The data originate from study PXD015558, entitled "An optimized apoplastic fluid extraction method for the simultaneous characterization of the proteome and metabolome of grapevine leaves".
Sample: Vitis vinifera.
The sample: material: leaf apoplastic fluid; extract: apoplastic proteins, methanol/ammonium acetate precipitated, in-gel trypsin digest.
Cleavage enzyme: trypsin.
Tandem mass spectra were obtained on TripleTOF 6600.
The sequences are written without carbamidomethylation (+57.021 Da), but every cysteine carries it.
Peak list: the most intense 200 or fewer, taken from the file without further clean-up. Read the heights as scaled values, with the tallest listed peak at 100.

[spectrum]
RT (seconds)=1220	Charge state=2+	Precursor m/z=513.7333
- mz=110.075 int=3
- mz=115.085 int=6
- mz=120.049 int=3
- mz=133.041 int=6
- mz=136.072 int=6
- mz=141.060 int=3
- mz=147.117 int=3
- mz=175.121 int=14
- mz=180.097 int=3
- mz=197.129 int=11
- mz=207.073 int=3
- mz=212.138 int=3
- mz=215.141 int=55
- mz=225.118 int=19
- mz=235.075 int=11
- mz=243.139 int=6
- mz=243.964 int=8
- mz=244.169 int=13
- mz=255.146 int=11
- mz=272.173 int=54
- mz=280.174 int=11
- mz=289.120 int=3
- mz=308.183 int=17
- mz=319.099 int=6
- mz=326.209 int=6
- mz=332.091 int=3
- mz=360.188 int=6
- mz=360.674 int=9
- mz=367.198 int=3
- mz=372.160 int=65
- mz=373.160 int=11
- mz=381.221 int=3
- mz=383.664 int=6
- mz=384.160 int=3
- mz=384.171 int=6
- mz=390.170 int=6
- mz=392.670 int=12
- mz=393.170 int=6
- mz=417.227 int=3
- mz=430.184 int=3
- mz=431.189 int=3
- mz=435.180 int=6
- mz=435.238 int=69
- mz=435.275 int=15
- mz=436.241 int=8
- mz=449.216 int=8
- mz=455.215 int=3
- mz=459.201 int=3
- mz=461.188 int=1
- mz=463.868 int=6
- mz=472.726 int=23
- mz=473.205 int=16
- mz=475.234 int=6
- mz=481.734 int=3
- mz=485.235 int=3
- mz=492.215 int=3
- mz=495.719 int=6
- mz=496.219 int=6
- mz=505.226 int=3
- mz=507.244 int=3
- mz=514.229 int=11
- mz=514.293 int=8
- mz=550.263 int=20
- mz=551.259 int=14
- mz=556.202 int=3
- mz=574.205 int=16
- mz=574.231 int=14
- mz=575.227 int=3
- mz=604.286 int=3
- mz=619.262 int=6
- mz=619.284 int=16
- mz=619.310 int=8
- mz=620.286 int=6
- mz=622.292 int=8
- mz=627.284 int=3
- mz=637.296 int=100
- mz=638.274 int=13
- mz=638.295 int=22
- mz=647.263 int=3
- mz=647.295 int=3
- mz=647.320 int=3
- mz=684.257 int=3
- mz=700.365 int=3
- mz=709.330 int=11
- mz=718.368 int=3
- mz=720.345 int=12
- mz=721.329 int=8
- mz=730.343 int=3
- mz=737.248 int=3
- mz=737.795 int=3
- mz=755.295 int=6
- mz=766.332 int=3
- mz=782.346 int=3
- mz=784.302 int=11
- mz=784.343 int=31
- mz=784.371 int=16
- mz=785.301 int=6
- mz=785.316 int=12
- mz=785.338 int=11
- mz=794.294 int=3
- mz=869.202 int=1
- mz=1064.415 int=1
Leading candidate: ELM[Oxidation]SDYPR (confidence 99%)
Molecular formula: C43H67N11O16S | Theoretical neutral mass: 1025.4488 Da | Bond coverage: 7 of 7 | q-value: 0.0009 | Order taken from the database: none
Fragment matches:
175.121  y1
215.141  a2
235.075  internal M[Oxidation]S
243.139  b2
255.146  y2-NH3
272.173  y2
360.674  y6-CH4SO²⁺
372.160  b3-H2O
373.160  b3-H2O isotope
383.664  y6-H2O²⁺
384.160  y6-NH3²⁺
384.171  y6-H2O²⁺ isotope
390.170  b3
392.670  y6²⁺
393.170  y6²⁺ isotope
417.227  y3-H2O
435.238  y3
436.241  y3 isotope
449.216  y7²⁺
459.201  b4-H2O
481.734  precursor-CH4SO²⁺
505.226  precursor-NH3²⁺
550.263  y4
551.259  y4 isotope
574.231  b5-H2O
575.227  b5-H2O isotope
619.284  y5-H2O
620.286  y5-H2O isotope
637.296  y5
638.295  y5 isotope
720.345  y6-CH4SO
755.295  b6
766.332  y6-H2O
784.343  y6